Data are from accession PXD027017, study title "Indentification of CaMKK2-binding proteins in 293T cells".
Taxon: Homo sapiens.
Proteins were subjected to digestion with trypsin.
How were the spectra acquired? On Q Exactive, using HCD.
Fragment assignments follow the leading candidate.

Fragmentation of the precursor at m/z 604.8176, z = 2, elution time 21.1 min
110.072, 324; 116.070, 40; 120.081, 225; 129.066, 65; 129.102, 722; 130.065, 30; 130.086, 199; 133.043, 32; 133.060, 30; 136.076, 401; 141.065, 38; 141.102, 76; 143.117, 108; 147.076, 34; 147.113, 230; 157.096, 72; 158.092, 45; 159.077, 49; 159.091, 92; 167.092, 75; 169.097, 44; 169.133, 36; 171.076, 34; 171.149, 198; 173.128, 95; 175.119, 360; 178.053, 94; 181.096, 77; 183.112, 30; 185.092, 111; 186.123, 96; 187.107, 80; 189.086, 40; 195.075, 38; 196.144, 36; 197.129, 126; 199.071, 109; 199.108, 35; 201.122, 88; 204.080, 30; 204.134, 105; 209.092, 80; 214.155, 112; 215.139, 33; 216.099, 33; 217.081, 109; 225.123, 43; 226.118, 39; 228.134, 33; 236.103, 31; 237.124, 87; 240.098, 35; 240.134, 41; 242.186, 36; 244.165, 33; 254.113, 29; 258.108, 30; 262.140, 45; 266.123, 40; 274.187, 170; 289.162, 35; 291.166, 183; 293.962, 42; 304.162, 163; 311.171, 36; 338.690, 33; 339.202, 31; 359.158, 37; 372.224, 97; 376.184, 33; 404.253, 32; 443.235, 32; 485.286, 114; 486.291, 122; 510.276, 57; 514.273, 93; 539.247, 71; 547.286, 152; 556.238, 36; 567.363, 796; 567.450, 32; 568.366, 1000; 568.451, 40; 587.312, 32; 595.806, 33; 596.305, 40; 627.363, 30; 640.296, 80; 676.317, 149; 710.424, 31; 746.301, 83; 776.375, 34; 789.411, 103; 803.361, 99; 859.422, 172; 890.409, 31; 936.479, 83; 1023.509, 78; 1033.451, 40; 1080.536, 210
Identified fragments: 175.12 = y1 +R; 274.19 = y2 +V; 547.29 = y5 +GSE; 676.32 = y6 +E; 789.41 = y7 +L; 936.48 = y8 +F; 1023.51 = y9 +S; 1080.54 = y10 +G; 186.12 = b2 +KG; 158.09 = y1-NH3; 169.10 = b2-NH3; 595.81 = p-H2O++; 596.31 = p-NH3++; 120.08 = imm F
What it could be:
1. KGSFLEGSEVR (confidence 99%)
Elemental formula: C52H85N15O18 | Calculated monoisotopic mass: 1207.6197 Da | Mass error: +0.8 ppm | Backbone bonds with an ion: 8 of 10 | From protein: Eukaryotic translation initiation factor 2D (EIF2D, P41214) | Location: 402-412